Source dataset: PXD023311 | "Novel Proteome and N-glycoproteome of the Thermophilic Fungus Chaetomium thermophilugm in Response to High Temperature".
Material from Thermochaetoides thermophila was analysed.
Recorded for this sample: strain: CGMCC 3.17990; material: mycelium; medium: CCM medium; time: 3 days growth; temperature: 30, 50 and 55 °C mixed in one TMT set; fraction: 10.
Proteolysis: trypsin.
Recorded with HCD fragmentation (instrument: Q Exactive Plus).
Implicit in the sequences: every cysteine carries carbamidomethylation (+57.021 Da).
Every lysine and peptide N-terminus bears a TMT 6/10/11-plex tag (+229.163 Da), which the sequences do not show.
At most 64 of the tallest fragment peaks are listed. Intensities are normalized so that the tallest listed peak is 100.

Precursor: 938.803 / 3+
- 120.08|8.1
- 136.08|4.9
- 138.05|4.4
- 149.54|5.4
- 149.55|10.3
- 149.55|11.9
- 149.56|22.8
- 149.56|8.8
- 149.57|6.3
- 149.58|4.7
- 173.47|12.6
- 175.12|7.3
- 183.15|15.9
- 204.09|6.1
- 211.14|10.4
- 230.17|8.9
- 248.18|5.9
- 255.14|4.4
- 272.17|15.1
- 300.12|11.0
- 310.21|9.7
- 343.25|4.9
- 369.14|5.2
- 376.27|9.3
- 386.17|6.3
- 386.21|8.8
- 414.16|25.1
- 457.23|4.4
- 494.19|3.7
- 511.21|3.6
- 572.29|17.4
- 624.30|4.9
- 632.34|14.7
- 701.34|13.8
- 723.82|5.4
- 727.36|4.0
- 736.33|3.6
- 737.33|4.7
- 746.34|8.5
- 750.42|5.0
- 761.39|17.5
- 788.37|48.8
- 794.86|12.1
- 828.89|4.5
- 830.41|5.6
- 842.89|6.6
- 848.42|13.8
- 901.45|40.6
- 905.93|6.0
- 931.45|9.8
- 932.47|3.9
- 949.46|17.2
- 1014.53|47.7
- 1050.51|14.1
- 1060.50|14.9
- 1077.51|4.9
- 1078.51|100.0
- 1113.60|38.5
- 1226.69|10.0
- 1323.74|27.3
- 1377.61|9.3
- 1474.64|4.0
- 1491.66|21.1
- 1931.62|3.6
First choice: LSSDESTEPSDNPIVLLSEWNPR (99%)
Modified residues: only the fixed ones
Explained intensity: 74%
Bond coverage: 18 of 22
Neutral mass: 2813.387 Da
Order taken from the database: S2-D4, P9-D11
Identified fragments: y1 at 175.12, int. PI-CO at 183.15, int. PI at 211.14, intact tag at 230.17, y2-NH3 at 255.14, y2 at 272.17, int. PSD at 300.12, int. PIV at 310.21, b1 at 343.25, y3 at 386.21, int. PSDN at 414.16, int. PSDNP at 511.21, y4 at 572.29, int. PSDNPI at 624.30, b4 at 632.34, y5 at 701.34, b5 at 761.39, y6 at 788.37, b6-H2O at 830.41, b6 at 848.42, y7 at 901.45, b7-H2O at 931.45, b7 at 949.46, y8 at 1014.53, a8 at 1050.51, b8-H2O at 1060.50, b8 at 1078.51, y9 at 1113.60, y10 at 1226.69, y11 at 1323.74, b11 at 1377.61, b12-NH3 at 1474.64, b12 at 1491.66